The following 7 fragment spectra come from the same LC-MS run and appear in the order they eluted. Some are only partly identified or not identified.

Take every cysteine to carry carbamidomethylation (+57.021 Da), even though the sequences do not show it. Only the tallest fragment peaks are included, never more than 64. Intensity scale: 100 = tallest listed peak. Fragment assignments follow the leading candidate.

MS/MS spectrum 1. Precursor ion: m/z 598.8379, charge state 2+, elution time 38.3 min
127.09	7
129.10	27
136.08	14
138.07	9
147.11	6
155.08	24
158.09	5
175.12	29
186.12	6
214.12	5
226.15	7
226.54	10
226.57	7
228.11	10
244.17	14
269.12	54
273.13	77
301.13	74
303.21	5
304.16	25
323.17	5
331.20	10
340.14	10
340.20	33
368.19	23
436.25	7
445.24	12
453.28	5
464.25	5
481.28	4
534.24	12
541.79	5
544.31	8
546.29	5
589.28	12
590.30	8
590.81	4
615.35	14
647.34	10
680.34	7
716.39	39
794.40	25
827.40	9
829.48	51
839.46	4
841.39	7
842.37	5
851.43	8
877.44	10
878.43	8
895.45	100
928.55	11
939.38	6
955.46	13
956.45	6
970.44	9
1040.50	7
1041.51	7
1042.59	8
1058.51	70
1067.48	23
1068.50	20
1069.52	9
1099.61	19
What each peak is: 147.11 = y1; 244.17 = y2; 331.20 = y3; 445.24 = y4; 544.31 = y5; 615.35 = y6; 716.39 = y7; 829.48 = y8; 928.55 = y9; 1042.59 = y10; 1099.61 = y11; 155.08 = b2; 269.12 = b3; 368.19 = b4; 481.28 = b5; 129.10 = y1-H2O; 226.15 = y2-H2O; 541.79 = y11-NH3 2+; 464.25 = b5-NH3; 127.09 = a2; 340.20 = a4; 453.28 = a5
Leading candidate: PGNVLTAVNSPK
Probability: 99%
Alternative assignments: none in contention
Mods: none; Protein's organism: Fervidobacterium pennivorans

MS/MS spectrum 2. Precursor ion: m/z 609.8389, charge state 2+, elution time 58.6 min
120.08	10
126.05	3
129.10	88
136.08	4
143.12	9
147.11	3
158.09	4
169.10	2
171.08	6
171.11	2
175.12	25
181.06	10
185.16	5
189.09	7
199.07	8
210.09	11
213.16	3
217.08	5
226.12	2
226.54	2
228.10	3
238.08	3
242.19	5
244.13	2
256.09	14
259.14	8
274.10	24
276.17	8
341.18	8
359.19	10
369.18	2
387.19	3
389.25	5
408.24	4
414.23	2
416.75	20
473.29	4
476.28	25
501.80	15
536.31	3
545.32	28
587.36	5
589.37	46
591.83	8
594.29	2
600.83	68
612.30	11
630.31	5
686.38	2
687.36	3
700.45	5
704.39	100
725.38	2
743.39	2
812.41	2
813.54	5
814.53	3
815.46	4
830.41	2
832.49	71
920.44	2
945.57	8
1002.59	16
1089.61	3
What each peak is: 175.12 = y1; 276.17 = y2; 389.25 = y3; 476.28 = y4; 589.37 = y5; 704.39 = y6; 832.49 = y7; 416.75 = y7 2+; 945.57 = y8; 473.29 = y8 2+; 1002.59 = y9; 501.80 = y9 2+; 545.32 = y10 2+; 217.08 = b2; 274.10 = b3; 387.19 = b4; 630.31 = b6; 743.39 = b7; 158.09 = y1-NH3; 259.14 = y2-NH3; 686.38 = y6-H2O; 687.36 = y6-NH3; 815.46 = y7-NH3; 408.24 = y7-NH3 2+; 536.31 = y10-H2O 2+; 199.07 = b2-H2O; 256.09 = b3-H2O; 369.18 = b4-H2O; 612.30 = b6-H2O; 725.38 = b7-H2O; 812.41 = b8-H2O; 189.09 = a2; 359.19 = a4; 600.83 = prec-H2O 2+; 143.12 = int(GL-CO); 171.11 = int(GL); 242.19 = int(LK); 244.13 = int(KD); 414.23 = int(GLKD)
Leading candidate: ESGLKDLSITR
Probability: 99%
Alternative assignments: none in contention
Mods: none; Protein's organism: Fervidobacterium pennivorans

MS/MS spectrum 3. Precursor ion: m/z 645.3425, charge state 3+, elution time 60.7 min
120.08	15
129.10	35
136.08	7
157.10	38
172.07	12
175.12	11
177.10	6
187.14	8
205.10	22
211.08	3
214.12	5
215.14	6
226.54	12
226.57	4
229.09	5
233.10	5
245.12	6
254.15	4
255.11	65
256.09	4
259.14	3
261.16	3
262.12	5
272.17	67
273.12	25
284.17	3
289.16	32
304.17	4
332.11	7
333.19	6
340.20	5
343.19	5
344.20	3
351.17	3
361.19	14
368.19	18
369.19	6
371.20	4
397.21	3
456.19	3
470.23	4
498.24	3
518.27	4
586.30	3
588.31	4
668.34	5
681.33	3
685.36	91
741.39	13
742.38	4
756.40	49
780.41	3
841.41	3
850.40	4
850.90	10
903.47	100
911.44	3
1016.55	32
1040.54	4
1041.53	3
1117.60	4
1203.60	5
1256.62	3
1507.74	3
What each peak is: 175.12 = y1; 272.17 = y2; 741.39 = y7; 157.10 = b2; 214.12 = b3; 361.19 = b4; 369.19 = y3-H2O; 129.10 = a2; 304.17 = int(VGF); 344.20 = int(NTK); 120.08 = immonium F; 136.08 = immonium Y
Leading candidate: GVGFVYLNNTKPGLSDPR
Probability: 60%
Alternative assignments: none in contention

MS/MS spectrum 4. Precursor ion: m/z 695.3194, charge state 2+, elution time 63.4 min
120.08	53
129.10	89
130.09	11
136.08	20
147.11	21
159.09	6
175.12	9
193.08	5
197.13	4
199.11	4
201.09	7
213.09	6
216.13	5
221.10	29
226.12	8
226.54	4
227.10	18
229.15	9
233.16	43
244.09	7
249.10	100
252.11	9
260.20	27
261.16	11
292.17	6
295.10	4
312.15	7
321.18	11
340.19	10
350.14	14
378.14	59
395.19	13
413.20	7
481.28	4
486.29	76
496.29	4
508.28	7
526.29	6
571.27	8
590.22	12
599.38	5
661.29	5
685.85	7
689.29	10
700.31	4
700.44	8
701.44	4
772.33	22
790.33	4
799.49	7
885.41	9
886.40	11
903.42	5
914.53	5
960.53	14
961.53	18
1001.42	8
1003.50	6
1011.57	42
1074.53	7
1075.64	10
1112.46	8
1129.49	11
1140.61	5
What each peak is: 193.08 = y2; 321.18 = y3; 571.27 = y5; 700.31 = y6; 886.40 = y7; 1001.42 = y8; 1129.49 = y9; 261.16 = b2; 1112.46 = y9-NH3; 233.16 = a2; 120.08 = immonium F; 136.08 = immonium Y; 159.09 = immonium W
Leading candidate: FLQDWESYKSS
Probability: 95%
Alternative assignments: none in contention
Mods: none; Protein's organism: Fervidobacterium pennivorans

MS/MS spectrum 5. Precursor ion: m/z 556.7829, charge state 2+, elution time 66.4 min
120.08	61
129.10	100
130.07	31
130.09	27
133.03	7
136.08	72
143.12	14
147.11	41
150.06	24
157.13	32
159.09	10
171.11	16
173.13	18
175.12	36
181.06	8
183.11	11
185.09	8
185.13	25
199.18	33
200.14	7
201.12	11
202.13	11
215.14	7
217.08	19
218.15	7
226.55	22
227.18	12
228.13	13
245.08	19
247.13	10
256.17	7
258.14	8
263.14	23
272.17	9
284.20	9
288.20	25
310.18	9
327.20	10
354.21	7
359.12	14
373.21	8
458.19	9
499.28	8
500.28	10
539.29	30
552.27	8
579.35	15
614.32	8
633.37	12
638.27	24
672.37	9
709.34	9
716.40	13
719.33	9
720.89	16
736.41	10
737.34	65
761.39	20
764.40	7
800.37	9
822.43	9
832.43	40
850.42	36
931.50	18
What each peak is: 150.06 = y1; 263.14 = y2; 638.27 = b7; 737.34 = b8; 850.42 = b9; 719.33 = b8-H2O; 709.34 = a8; 822.43 = a9
Leading candidate: TGHGPGMVIIM
Probability: 75%
Alternative assignments: none in contention

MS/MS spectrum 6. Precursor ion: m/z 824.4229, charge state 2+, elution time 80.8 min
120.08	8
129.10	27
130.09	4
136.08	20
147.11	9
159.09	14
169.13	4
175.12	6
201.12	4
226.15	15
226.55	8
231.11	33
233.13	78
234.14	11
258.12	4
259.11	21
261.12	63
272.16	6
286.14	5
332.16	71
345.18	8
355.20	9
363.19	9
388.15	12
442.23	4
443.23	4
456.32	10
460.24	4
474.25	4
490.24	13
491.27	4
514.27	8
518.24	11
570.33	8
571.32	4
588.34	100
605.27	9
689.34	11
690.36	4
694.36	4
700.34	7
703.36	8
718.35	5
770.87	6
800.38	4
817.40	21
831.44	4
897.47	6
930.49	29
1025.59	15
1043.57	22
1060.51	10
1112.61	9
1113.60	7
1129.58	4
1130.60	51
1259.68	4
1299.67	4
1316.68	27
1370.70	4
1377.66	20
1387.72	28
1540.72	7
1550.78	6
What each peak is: 147.11 = y1; 234.14 = y2; 363.19 = y3; 588.34 = y5; 703.36 = y6; 817.40 = y7; 930.49 = y8; 1043.57 = y9; 1130.60 = y10; 1316.68 = y11; 1387.72 = y12; 694.36 = y12 2+; 1550.78 = y13; 261.12 = b2; 332.16 = b3; 518.24 = b4; 605.27 = b5; 718.35 = b6; 831.44 = b7; 1060.51 = b9; 129.10 = y1-H2O; 130.09 = y1-NH3; 345.18 = y3-H2O; 474.25 = y4-NH3; 800.38 = y7-NH3; 1299.67 = y11-NH3; 1370.70 = y12-NH3; 700.34 = b6-H2O; 233.13 = a2; 490.24 = a4; 690.36 = a6; 201.12 = int(SL); 226.15 = int(PK); 355.20 = int(PKE); 442.23 = int(PKES); 136.08 = immonium Y; 159.09 = immonium W
Leading candidate: PYAWSLLNDPKESK
Probability: 99%
Alternative assignments: none in contention
Mods: none; Protein's organism: Fervidobacterium pennivorans

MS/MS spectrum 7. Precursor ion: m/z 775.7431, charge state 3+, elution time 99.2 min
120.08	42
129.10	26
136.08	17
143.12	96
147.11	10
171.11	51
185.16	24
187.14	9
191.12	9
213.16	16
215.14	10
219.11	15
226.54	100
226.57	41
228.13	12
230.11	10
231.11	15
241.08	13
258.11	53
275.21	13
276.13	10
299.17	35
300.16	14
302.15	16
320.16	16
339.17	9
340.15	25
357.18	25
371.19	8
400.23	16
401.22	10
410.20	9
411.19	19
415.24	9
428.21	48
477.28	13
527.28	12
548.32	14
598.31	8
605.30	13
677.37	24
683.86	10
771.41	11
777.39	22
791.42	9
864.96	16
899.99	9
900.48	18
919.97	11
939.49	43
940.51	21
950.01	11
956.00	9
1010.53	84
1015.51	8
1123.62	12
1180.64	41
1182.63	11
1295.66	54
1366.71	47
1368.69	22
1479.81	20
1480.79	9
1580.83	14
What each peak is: 147.11 = y1; 275.21 = y2; 477.28 = y4; 548.32 = y5; 677.37 = y6; 939.49 = y8; 1010.53 = y9; 1123.62 = y10; 1180.64 = y11; 1295.66 = y12; 1366.71 = y13; 683.86 = y13 2+; 1580.83 = y15; 899.99 = y17 2+; 171.11 = b2; 299.17 = b3; 428.21 = b4; 527.28 = b5; 598.31 = b6; 129.10 = y1-H2O; 940.51 = y18-H2O 2+; 410.20 = b4-H2O; 411.19 = b4-NH3; 143.12 = a2; 187.14 = int(TL-CO); 191.12 = int(AF-CO); 215.14 = int(TL); 219.11 = int(AF); 228.13 = int(VQ); 230.11 = int(QE-CO); 258.11 = int(QE); 302.15 = int(AFT-H2O); 320.16 = int(AFT); 339.17 = int(VQE-H2O); 357.18 = int(VQE); 371.19 = int(VEAA); 120.08 = immonium F; 136.08 = immonium Y
Leading candidate: AVQEVAFTLADGIAYVEAAMKK
Probability: 99%
Alternative assignments: none in contention
Mods: none; Protein's organism: Fervidobacterium pennivorans

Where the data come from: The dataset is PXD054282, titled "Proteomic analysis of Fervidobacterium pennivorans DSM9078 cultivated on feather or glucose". Source organism: Fervidobacterium pennivorans DSM 9078. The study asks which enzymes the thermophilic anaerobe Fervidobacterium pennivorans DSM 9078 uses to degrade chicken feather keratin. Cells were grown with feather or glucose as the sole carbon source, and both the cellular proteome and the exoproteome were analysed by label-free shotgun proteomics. The sample: strain: DSM 9078; genome: CP003260. Protease for the digest: trypsin. Analysis was carried out on Orbitrap Exploris 480.